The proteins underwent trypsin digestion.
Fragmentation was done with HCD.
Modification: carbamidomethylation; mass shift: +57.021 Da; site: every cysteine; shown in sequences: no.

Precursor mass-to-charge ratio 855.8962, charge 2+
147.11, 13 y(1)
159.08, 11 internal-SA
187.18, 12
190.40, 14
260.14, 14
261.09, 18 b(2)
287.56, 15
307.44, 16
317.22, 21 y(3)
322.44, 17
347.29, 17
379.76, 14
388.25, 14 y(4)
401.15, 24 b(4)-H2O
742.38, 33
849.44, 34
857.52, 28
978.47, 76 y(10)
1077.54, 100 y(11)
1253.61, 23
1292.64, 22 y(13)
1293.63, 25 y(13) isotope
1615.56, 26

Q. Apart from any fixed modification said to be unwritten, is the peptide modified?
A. Negative.

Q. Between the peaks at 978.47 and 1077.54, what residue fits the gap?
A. Gap: 99.07 | Match: valine (V) | Residue mass: 99.07

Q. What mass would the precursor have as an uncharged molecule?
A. That works out to 1709.778 Da: (m/z − 1.00728) × 2.

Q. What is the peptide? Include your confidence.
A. MESASQVESSEGTAVAK - 99%